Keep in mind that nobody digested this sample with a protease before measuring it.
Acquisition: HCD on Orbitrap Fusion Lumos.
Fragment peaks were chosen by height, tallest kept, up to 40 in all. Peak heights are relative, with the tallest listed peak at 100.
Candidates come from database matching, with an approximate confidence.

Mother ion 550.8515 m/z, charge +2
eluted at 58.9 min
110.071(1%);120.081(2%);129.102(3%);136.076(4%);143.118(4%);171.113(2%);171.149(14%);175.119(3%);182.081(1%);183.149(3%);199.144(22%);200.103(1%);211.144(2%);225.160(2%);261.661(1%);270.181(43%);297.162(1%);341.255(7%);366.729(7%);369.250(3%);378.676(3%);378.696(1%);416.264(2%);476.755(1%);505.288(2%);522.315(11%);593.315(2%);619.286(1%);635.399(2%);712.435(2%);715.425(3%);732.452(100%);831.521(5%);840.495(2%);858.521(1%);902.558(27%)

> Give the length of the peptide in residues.
A total of 10 residues.

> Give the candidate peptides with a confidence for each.
VVAVPLPLHR (confidence 0.99)

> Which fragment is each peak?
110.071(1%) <immonium H>;120.081(2%) <?>;129.102(3%) <?>;136.076(4%) <?>;143.118(4%) <internal-VA-28>;171.113(2%) <internal-VA>;171.149(14%) <a2>;175.119(3%) <y1>;182.081(1%) <?>;183.149(3%) <internal-PL-28>;199.144(22%) <b2>;200.103(1%) <?>;211.144(2%) <internal-PL>;225.160(2%) <?>;261.661(1%) <?>;270.181(43%) <b3>;297.162(1%) <?>;341.255(7%) <a4>;366.729(7%) <y6^2>;369.250(3%) <b4>;378.676(3%) <?>;378.696(1%) <?>;416.264(2%) <y7^2>;476.755(1%) <?>;505.288(2%) <y4-17>;522.315(11%) <y4>;593.315(2%) <?>;619.286(1%) <?>;635.399(2%) <y5>;712.435(2%) <?>;715.425(3%) <y6-17>;732.452(100%) <y6>;831.521(5%) <y7>;840.495(2%) <?>;858.521(1%) <?>;902.558(27%) <y8>

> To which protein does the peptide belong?
Alpha-2-HS-glycoprotein (AHSG, P12763, Bos taurus), residues 297 to 306.

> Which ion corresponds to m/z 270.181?
m/z 270.181 is b3: the first 3 residues (VVA), charge 1+.

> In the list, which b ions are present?
b2, b3 and b4.